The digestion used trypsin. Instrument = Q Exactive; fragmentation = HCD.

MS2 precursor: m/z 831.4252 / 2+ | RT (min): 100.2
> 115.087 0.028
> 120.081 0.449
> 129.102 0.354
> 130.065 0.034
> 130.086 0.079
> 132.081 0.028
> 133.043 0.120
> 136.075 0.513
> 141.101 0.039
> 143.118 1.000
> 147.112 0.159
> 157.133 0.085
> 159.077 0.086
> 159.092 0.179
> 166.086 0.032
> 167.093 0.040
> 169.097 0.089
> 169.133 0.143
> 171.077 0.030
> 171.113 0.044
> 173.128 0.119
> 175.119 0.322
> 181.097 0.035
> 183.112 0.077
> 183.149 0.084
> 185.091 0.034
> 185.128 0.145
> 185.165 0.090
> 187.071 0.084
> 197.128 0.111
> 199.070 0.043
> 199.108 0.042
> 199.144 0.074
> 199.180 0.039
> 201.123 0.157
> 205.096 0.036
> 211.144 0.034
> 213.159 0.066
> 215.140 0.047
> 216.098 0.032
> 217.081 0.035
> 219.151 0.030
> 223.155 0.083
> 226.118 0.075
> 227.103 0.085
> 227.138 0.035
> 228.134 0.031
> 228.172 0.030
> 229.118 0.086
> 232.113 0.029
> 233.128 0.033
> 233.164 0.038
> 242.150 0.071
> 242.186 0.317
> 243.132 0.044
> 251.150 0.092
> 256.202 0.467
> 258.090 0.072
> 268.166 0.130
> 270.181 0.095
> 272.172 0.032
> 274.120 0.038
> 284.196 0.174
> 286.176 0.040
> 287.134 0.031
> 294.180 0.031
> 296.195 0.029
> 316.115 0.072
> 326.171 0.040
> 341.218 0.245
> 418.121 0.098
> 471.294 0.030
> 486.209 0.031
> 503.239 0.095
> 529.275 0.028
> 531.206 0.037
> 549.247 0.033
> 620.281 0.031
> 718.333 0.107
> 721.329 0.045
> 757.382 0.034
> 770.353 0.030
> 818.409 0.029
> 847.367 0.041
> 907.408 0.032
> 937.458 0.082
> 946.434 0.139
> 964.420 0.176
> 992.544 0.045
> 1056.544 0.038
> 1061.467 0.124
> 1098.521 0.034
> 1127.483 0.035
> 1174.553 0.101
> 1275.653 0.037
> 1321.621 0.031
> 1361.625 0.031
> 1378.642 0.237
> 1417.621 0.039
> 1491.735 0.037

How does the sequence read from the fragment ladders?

The precursor ion at m/z 831.4252 carries charge 2+, so its neutral mass is 1660.836 Da.

Take water plus a proton (19.018) as the start and read the y series from the C-terminus:
y1 175.119: +156.101 = R
y? 503.239: +328.120 = a gap, not read here
y? 718.333: +215.094 = a gap that fits N + T, or Q + S (order open)
y? 847.367: +129.034 = E
y? 946.434: +99.067 = V
y? 1061.467: +115.033 = D
y? 1174.553: +113.086 = L/I
y? 1321.621: +147.068 = F
y? 1378.642: +57.021 = G
y? 1491.735: +113.093 = L/I
Last y -> MH+ (whole peptide): 170.11 = L/I with the terminal +57.02

Start at 1.007 (a proton) and follow the b series from the N-terminus:
b1 171.113: +170.106 = L/I with the terminal +57.02
b2 284.196: +113.083 = L/I
b3 341.218: +57.022 = G

These singly charged ions give only part of the sequence: [Carbamidomethyl]-LLGFLDVE{215.094}{328.120}R. Mass does not tell L from I, so L stands for either.

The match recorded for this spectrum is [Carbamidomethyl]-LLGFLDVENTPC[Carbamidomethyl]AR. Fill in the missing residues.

NT weighs 215.091, for the gap of 215.094.
PC[Carbamidomethyl]A weighs 328.121, for the gap of 328.120.
The whole peptide comes to 1660.824 Da, against 1660.836 measured.

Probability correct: 0.85
Explained peaks:
mz,ion
175.119,y1 +R
503.239,y4 +PC[Carbamidomethyl]A
718.333,y6 +NT
847.367,y7 +E
946.434,y8 +V
1061.467,y9 +D
1174.553,y10 +L
1321.621,y11 +F
1378.642,y12 +G
1491.735,y13 +L
171.113,b1 +[Carbamidomethyl]-L
284.196,b2 +L
341.218,b3 +G
486.209,y4-NH3
1361.625,y12-NH3
143.118,a1
256.202,a2
120.081,Imm-F
133.043,Imm-C(cam)